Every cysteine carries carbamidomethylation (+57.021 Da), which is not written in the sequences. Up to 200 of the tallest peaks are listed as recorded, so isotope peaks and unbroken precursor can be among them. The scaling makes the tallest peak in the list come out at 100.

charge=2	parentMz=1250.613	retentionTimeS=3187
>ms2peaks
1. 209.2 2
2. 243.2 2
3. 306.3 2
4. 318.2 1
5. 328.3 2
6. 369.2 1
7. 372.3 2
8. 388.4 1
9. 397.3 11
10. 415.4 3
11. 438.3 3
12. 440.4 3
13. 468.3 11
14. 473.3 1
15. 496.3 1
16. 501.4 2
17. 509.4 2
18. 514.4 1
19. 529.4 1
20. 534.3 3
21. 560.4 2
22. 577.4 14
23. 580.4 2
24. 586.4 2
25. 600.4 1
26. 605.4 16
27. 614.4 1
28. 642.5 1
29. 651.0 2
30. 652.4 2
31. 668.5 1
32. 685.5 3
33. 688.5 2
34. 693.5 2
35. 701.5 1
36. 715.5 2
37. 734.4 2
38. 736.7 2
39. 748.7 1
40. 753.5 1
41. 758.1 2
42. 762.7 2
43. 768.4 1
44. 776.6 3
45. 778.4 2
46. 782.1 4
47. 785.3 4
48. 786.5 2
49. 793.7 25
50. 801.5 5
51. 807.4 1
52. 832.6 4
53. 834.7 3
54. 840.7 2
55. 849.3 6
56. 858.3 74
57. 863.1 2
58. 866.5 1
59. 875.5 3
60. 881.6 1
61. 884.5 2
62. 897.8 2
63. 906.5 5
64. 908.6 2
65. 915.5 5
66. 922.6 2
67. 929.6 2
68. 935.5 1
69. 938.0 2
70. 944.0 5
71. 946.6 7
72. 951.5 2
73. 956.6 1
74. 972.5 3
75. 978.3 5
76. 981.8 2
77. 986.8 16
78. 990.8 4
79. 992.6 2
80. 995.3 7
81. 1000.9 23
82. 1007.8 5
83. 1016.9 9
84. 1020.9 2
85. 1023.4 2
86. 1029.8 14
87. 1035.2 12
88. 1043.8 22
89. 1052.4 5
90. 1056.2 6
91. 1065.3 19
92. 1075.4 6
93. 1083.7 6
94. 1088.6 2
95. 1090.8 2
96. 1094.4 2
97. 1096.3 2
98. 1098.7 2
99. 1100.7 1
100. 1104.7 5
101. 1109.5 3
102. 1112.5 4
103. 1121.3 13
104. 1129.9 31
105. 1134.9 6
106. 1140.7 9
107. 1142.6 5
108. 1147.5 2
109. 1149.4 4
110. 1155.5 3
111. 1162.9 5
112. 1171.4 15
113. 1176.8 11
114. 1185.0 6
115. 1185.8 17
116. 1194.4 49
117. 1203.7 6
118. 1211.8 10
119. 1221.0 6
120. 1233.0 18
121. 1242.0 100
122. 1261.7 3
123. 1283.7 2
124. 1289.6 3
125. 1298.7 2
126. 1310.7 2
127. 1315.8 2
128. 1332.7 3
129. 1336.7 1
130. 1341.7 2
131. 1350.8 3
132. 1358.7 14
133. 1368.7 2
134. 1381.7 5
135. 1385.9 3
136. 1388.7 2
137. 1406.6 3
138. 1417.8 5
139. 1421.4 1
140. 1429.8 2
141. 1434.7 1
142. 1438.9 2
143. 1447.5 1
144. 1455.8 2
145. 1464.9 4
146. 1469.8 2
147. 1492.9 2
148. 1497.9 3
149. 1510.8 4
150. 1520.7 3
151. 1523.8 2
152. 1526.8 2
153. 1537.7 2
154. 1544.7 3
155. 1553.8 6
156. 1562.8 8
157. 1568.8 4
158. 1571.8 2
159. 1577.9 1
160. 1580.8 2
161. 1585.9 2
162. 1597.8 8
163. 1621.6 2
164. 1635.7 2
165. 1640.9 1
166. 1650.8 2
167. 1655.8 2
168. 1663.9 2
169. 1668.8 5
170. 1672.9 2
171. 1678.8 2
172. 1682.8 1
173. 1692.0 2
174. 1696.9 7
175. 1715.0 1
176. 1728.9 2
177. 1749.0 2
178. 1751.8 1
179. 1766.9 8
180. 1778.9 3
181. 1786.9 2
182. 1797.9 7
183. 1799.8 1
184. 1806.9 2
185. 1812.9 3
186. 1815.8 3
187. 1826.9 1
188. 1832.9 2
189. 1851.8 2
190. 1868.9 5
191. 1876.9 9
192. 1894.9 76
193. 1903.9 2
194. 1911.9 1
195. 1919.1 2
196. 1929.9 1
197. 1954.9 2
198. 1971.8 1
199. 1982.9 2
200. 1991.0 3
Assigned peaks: 1242.0 precursor-H2O 2+ | 858.3 y(15) 2+ | 1194.4 y(21) 2+ | 1129.9 y(20) 2+ | 793.7 y(14) 2+ | 1000.9 y(18) 2+ | 1043.8 b(18) 2+ | 1065.3 y(19) 2+ | 986.8 b(17) 2+ or b(9) | 1358.7 y(12) | 397.3 y(4)-H2O | 1211.8 y(11) | 1140.7 y(10) | 946.6 y(8) | 1696.9 y(15)-H2O | 1797.9 b(16)-H2O | 1083.7 y(9) | 915.5 b(8) | 1668.8 b(15) | 1142.6 b(10) | 1417.8 b(13) | 832.6 y(7) | 1261.7 a(11) | 1497.9 y(13)-NH3 | 415.4 y(4) | 685.5 y(6) | 1815.8 b(16) | 1289.6 b(11) | 501.4 b(4) | 243.2 b(2) | 1341.7 y(12)-NH3 | 929.6 y(8)-NH3 | 372.3 b(3)
Best hit: IEEELGDEARFAGHNFRNPSVL
Reliability: firm
Molecular formula: C109H166N32O36
Calculated monoisotopic mass: 2499.2142 Da
Intensity explained: 43%
Protein's organism: Pogona vitticeps

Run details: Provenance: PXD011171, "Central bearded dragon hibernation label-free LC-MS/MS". The origin of the sample is Pogona vitticeps. Digestion of the proteins employed trypsin. Data acquired on Orbitrap Fusion Lumos. Fragment masses are of low resolution, good to about 0.5 m/z.